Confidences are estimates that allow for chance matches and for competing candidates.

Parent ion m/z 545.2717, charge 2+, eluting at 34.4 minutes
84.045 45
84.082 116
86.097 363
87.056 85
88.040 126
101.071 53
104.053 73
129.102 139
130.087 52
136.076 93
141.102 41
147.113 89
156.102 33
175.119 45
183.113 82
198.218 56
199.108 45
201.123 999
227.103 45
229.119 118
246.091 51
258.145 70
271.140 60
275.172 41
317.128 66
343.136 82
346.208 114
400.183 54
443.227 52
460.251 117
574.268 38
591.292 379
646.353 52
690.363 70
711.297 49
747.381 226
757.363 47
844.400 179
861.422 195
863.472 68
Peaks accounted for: {"y1+": 147.113, "y2+": 275.172, "y3+": 346.208, "y4+": 460.251, "y5+": 591.292, "y6+": 690.363, "y7+": 747.381, "y8+": 861.422, "b2+": 229.119, "b4+": 400.183, "y1-H2O+": 129.102, "y1-NH3+": 130.087, "y2-NH3+": 258.145, "y4-NH3+": 443.227, "y5-NH3+": 574.268, "y8-NH3+": 844.400, "a1+": 88.040, "a2+": 201.123, "internal-MN": 246.091, "internal-NGV": 271.140, "internal-MNA": 317.128, "immonium Q-NH3": 84.045, "immonium K-NH3": 84.082, "immonium L/I": 86.097, "immonium N": 87.056, "immonium Q": 101.071, "immonium M": 104.053}
Ranked matches:
1. DLNGVMNAQK	99%
Monoisotopic mass: 1088.5284 Da | Share of listed intensity explained: 84% | Bond coverage: 8 of 9 | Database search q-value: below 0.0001 | Protein's organism: Schistosoma mansoni | Measured neutral mass: 1088.529 Da | Order not shown by the fragments: D1-L2

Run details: The biological source of the sample is Schistosoma mansoni. Recorded for this sample: material: esophageal fragment; time: adult, 45 days after mouse infection. The digesting enzyme was trypsin.